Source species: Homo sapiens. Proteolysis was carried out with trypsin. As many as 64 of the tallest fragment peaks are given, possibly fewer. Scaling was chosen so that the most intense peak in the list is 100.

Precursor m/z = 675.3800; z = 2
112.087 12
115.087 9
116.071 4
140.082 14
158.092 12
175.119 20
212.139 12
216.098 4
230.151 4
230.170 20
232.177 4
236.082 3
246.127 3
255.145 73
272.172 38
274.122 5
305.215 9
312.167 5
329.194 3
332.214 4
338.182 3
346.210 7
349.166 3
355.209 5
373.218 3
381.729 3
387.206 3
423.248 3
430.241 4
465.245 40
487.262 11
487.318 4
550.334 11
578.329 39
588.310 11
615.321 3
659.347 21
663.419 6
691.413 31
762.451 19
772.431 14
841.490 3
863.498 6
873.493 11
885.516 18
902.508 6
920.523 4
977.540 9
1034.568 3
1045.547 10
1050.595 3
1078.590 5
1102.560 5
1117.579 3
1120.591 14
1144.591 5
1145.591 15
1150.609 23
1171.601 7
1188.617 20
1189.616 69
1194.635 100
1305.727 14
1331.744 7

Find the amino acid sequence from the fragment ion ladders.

The precursor appears at m/z 675.3800 with charge 2+; its neutral mass is 1348.745 Da.

y fragments, read from the C-terminus, starting with one water and one proton (19.018):
y1 175.119: +156.101 = R
y2 272.172: +97.053 = P
y3 373.218: +101.046 = T
y4 430.241: +57.023 = G
y5 487.262: +57.021 = G
y6 588.310: +101.048 = T
y7 659.347: +71.037 = A
y8 772.431: +113.084 = L/I
y9 885.516: +113.085 = L/I
Between the last y ion and the whole peptide (MH+): 464.24 = C(+57.02) with the terminal +304.21

The b ions, taken from the N-terminus, build up from a proton (1.007):
b1 465.245: +464.238 = C(+57.02) with the terminal +304.21
b2 578.329: +113.084 = L/I
b3 691.413: +113.084 = L/I
b4 762.451: +71.038 = A
b5 863.498: +101.047 = T
b6 920.523: +57.025 = G
b7 977.540: +57.017 = G
b8 1078.590: +101.050 = T
Delta (MH+ - H2O - last b): 253.15 = a gap that fits P + R (order open)

The match is the peptide (tmtpro)-C(cam)LIATGGTPR. Its calculated mass is 1348.746 Da. Caveat: nothing in these steps tells L from I.

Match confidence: firm
Peak assignments: 112.087 Imm-R-NH3, 158.092 y1-NH3, 175.119 y1, 216.098 int(TGG), 255.145 y2-NH3, 272.172 y2, 305.215 cleaved tag, 355.209 y3-H2O, 373.218 y3, 430.241 y4, 465.245 b1, 487.262 y5, 550.334 a2, 578.329 b2, 588.310 y6, 659.347 y7, 663.419 a3, 691.413 b3, 762.451 b4, 772.431 y8, 863.498 b5, 885.516 y9, 902.508 b6-H2O, 920.523 b6, 977.540 b7, 1050.595 a8, 1078.590 b8